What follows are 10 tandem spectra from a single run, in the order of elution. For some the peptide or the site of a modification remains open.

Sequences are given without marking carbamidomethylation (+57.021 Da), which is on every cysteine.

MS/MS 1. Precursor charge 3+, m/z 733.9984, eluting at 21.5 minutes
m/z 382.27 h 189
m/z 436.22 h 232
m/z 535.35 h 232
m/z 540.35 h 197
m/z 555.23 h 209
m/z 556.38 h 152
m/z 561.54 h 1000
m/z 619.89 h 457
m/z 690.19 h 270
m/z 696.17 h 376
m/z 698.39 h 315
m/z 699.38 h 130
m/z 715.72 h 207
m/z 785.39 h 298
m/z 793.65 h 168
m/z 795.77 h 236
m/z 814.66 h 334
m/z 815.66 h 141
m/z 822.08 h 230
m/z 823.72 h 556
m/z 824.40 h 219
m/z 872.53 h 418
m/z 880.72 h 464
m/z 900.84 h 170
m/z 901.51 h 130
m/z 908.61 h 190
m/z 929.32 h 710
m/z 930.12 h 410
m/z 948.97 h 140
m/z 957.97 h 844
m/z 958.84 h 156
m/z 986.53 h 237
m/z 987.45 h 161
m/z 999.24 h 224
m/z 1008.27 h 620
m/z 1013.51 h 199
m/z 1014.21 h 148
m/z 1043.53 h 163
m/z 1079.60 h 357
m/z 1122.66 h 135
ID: GGGGGGGGTGSR[+14.0157]GGGGGGGGSSYVSSSR - 30%
Identified fragments: 382.27 b7-H2O, 436.22 y4, 535.35 y5, 540.35 b9-H2O, 696.17 y26(3+), 698.39 y6, 699.38 y6 M+1, 785.39 y7, 793.65 y18(2+), 822.08 y19(2+), 824.40 b23-H2O(2+), 900.84 y21(2+), 948.97 y23-H2O(2+), 957.97 y23(2+), 986.53 y10 or b14, 1013.51 b27(2+), 1043.53 y11 or b15

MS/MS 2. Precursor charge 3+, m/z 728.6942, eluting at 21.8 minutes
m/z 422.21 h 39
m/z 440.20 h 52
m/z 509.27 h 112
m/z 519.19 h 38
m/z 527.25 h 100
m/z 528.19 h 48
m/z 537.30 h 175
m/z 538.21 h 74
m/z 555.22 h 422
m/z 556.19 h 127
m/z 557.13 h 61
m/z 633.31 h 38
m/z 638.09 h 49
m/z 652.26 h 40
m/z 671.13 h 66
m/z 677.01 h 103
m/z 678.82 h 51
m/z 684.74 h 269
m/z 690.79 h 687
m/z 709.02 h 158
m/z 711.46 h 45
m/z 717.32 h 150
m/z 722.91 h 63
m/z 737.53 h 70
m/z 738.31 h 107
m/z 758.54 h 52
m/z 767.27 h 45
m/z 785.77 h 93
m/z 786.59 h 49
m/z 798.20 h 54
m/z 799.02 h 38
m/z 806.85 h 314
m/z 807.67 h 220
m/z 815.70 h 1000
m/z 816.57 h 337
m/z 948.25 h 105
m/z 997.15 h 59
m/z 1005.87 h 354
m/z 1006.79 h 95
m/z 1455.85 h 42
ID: DGTSGHPGPIGPP[+15.9949]GPRGNRGER - 35%
Identified fragments: 527.25 a6, 537.30 b12(2+) or b6-H2O, 555.22 b6, 556.19 b6 M+1, 633.31 y12(2+), 652.26 b7, 684.74 y21-H2O(3+) or y21-NH3(3+), 690.79 y21(3+), 709.02 b8, 722.91 precursor-H2O(3+), 738.31 y14(2+), 767.27 y15(2+), 815.70 y16(2+), 1005.87 b21(2+)

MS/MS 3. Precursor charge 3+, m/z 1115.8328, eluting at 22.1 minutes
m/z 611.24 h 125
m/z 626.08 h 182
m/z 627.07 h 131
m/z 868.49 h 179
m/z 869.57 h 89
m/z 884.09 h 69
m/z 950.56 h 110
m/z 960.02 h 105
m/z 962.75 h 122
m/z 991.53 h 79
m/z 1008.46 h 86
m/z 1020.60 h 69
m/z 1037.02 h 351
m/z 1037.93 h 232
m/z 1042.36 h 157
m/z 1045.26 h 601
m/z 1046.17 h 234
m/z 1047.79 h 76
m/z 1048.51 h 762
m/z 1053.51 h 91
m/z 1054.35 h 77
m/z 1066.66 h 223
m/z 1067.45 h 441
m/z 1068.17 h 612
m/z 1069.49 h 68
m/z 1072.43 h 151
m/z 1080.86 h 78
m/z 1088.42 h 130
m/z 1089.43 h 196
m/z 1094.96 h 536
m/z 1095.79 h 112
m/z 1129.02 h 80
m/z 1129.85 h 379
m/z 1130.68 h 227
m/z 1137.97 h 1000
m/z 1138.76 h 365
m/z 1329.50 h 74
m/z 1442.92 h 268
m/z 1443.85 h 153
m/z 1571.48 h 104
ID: GM[+15.9949]P[+15.9949]GSP[+15.9949]GGPGNDGKP[+15.9949]GP[+15.9949]PGSQGESGRP[+15.9949]GPP[+15.9949]GPSGPR - 10%; else GM[+15.9949]P[+15.9949]GSP[+15.9949]GGPGNDGKP[+15.9949]GPP[+15.9949]GSQGESGRP[+15.9949]GP[+15.9949]PGPSGPR - 10%; else GM[+15.9949]P[+15.9949]GSP[+15.9949]GGP[+15.9949]GNDGKP[+15.9949]GPPGSQGESGRP[+15.9949]GP[+15.9949]PGPSGPR - 5%
The site of the modification is ambiguous.
Identified fragments under the best match: 626.08 y13(2+), 950.56 y10, 960.02 y20(2+), 991.53 y32(3+), 1045.26 y22(2+), 1047.79 y34(3+), 1048.51 b23(2+), 1072.43 b12, 1088.42 y11-H2O, 1089.43 y11-NH3, 1137.97 y24(2+), 1329.50 y28(2+), 1442.92 y31(2+), 1571.48 y34(2+)

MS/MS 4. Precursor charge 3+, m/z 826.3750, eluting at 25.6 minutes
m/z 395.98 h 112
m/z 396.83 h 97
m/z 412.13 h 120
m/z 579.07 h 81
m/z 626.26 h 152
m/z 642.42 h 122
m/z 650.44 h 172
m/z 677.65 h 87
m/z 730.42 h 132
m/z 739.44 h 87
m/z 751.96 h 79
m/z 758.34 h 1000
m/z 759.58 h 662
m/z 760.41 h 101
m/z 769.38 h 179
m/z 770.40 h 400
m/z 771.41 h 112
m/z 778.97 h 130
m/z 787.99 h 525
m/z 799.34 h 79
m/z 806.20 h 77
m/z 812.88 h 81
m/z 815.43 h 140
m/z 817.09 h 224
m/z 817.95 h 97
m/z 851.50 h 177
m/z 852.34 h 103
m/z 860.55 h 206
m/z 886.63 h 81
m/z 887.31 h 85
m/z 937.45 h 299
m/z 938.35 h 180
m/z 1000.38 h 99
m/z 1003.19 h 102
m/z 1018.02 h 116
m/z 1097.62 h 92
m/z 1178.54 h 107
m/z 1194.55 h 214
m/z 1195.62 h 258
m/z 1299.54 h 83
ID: GDAGPAGPKGEPGSP[+15.9949]GENGAP[+15.9949]GQMGPR - 20%; else GDAGPAGPKGEP[+15.9949]GSPGENGAP[+15.9949]GQMGPR - 10%
The site of the modification is ambiguous.
Identified fragments under the best match: 650.44 y13(2+), 730.42 b17-H2O(2+), 739.44 b17(2+), 758.34 y7, 769.38 y25(3+), 770.40 y16(2+), 851.50 b20-H2O(2+), 860.55 b20(2+), 886.63 y9, 937.45 b11, 938.35 b11 M+1, 1000.38 y10, 1178.54 b14, 1299.54 y13

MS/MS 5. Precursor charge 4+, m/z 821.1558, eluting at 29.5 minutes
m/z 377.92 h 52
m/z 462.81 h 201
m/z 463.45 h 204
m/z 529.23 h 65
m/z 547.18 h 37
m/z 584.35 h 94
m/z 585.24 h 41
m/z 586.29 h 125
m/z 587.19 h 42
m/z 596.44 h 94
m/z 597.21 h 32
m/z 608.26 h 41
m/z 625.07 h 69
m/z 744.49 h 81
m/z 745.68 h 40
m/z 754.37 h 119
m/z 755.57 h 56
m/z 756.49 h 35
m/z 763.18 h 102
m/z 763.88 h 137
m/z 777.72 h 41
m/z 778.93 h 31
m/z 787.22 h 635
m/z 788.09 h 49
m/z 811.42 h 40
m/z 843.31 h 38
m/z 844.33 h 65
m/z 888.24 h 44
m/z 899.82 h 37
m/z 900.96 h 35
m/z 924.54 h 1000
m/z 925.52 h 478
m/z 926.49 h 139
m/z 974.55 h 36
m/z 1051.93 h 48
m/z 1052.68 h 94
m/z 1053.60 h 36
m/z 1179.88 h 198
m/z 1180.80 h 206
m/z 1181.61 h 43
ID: AGERGLP[+15.9949]GPP[+15.9949]GAVGPAGKDGEAGAQGAP[+15.9949]GPAGPAGER - 35%
Identified fragments: 462.81 y10(2+), 529.23 y5, 584.35 b6, 585.24 b6 M+1, 586.29 y6, 587.19 y6 M+1, 596.44 b13(2+), 625.07 b14(2+), 744.49 b25(3+), 754.37 y8 or b8, 763.18 b26(3+), 787.22 b27(3+), 811.42 y9, 924.54 y10, 925.52 y10 M+1, 1052.68 y12, 1053.60 y12 M+1, 1179.88 b27(2+)

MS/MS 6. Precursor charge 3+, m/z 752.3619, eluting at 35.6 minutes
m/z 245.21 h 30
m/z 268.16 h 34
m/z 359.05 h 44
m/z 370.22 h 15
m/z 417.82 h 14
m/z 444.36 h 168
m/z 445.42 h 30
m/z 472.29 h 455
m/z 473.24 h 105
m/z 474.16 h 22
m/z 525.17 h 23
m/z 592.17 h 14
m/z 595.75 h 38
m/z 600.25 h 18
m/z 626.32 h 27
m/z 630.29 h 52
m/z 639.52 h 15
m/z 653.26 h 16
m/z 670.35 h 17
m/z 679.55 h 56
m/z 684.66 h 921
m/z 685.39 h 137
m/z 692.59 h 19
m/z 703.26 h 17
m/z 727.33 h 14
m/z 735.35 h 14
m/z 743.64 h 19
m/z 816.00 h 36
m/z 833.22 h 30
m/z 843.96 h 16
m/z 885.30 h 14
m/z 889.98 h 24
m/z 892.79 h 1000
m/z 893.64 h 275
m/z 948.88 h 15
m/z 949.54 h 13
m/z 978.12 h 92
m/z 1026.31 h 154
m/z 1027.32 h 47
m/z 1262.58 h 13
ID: GFPGLPGPSGEP[+15.9949]GKQGPSGSSGER - 35%
Identified fragments: 268.16 y5(2+), 359.05 b4, 444.36 a5, 472.29 b5, 473.24 b5 M+1, 626.32 b7, 630.29 y13(2+), 684.66 y22(3+), 833.22 y9, 892.79 y19(2+), 1026.31 y22(2+)

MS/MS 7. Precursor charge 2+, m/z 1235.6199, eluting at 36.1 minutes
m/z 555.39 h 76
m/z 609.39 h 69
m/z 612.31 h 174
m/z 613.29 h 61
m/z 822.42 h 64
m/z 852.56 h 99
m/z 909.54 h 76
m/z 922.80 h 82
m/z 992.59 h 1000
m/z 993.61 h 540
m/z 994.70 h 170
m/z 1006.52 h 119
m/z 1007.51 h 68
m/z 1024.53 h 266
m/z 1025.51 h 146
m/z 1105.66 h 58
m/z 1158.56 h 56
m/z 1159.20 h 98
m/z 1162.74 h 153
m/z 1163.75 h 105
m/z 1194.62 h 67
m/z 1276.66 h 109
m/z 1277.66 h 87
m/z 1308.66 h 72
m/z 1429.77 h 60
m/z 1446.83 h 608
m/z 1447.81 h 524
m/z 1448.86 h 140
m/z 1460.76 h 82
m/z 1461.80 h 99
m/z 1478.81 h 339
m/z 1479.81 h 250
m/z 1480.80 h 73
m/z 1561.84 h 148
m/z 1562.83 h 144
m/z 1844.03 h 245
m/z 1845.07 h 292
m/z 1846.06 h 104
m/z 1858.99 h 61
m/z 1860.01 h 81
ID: GPP[+15.9949]GSAGSPGKDGLNGLP[+15.9949]GPIGP[+15.9949]P[+15.9949]GPR - 30%; else GPP[+15.9949]GSAGSPGKDGLNGLP[+15.9949]GPIGPP[+15.9949]GP[+15.9949]R - 5%
The site of the modification is ambiguous.
Identified fragments under the best match: 555.39 y5, 609.39 b8-H2O, 612.31 y6, 613.29 y6 M+1, 822.42 y8, 909.54 b11, 922.80 y19(2+), 992.59 y10, 993.61 y10 M+1, 1006.52 b12-H2O, 1024.53 b12, 1025.51 b12 M+1, 1105.66 y11, 1158.56 y25(2+), 1162.74 y12, 1163.75 y12 M+1, 1194.62 b14, 1276.66 y13, 1277.66 y13 M+1, 1308.66 b15, 1429.77 y15-NH3, 1446.83 y15, 1447.81 y15 M+1, 1460.76 b17-H2O, 1461.80 b17-NH3, 1478.81 b17, 1479.81 b17 M+1, 1561.84 y16, 1562.83 y16 M+1, 1844.03 y19, 1845.07 y19 M+1, 1858.99 b21, 1860.01 b21 M+1

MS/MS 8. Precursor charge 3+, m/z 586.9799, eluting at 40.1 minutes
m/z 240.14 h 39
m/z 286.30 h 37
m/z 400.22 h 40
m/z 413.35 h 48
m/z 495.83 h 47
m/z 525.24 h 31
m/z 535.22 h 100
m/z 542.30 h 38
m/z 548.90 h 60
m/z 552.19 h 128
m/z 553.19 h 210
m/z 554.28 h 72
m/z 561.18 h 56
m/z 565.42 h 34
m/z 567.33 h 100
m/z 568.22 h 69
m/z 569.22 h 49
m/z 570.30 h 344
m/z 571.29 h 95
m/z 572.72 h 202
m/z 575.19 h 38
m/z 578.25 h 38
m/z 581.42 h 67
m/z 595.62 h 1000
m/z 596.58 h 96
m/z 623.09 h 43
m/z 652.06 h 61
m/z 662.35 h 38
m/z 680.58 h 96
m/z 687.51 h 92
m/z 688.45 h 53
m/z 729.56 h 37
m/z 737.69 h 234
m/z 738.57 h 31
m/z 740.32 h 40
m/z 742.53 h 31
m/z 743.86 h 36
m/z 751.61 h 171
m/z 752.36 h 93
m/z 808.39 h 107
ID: no peptide assigned

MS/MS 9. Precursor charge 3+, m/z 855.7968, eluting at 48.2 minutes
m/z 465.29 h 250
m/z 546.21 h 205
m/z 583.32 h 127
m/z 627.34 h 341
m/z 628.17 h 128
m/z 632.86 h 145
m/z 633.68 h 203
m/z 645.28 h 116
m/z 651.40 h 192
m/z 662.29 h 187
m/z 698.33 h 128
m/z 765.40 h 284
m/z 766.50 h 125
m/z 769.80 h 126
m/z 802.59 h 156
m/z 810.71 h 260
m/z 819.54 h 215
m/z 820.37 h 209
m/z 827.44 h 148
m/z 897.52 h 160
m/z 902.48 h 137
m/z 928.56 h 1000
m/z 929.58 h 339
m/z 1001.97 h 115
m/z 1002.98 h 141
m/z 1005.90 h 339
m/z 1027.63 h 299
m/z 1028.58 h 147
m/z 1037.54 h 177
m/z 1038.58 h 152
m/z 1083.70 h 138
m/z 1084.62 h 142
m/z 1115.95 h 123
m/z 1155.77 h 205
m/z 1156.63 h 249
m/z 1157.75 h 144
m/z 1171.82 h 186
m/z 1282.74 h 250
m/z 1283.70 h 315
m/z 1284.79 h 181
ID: VGNEYVTK[+6.0201]GQTVQQVYNSVGALAK[+6.0201] - 99%
Molecular formula: C100[13C]12H181N31O37
Identified fragments: 465.29 y5, 546.21 b5-NH3, 632.86 b12-H2O(2+), 645.28 b6-NH3, 651.40 y7, 662.29 b6, 765.40 y8, 766.50 y8 M+1, 769.80 b14(2+), 819.54 b15(2+), 897.52 b8, 902.48 y17(2+), 928.56 y9, 929.58 y9 M+1, 1001.97 b18(2+) or y19(2+), 1027.63 y10, 1028.58 y10 M+1, 1083.70 y20(2+), 1155.77 y11, 1171.82 b22(2+), 1282.74 b12, 1283.70 y12, 1284.79 y12 M+1

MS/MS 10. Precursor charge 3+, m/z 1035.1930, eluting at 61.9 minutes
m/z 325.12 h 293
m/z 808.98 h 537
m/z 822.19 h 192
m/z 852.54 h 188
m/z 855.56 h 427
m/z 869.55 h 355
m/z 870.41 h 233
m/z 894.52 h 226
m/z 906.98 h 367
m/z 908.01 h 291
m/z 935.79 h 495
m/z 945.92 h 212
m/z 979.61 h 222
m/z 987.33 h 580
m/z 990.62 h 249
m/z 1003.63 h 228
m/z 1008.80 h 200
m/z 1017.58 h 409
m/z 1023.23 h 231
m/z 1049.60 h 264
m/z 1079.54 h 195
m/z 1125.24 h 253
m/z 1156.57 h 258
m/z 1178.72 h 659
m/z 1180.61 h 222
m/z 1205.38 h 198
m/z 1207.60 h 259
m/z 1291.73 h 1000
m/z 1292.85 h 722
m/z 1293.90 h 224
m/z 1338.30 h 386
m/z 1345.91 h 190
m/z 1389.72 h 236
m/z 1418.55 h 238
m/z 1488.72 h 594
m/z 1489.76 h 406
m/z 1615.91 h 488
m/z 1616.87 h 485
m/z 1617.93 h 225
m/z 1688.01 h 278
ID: YGK[+6.0201]DATNVGDEGGFAPNILENNEALELLK[+6.0201] - 90%
Molecular formula: C123[13C]12H211N35O48
Identified fragments: 855.56 b8, 894.52 b9-H2O, 906.98 b18(2+), 935.79 y8, 945.92 y17(2+), 1049.60 y9, 1125.24 y21(2+), 1156.57 b11, 1178.72 y10, 1291.73 y11, 1292.85 y11 M+1, 1389.72 a14, 1488.72 b15, 1489.76 b15 M+1, 1615.91 y14, 1616.87 y14 M+1

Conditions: Organism(s): Mus musculus. Male mice were fed a heavy-lysine SILAC diet for 3-week pulses at different ages (weaning to 7 weeks, with or without a 3-week light chase; 12–15 weeks; 42–45 weeks). The study measured new protein incorporation into cartilage, bone, skin and plasma to follow proteome turnover during skeletal growth and ageing. Conditions of this sample: treatment: pulsed SILAC heavy lysine diet. Proteins were digested with trypsin. Fragmentation | CID. MS2 resolution: low (0.5 m/z tolerance).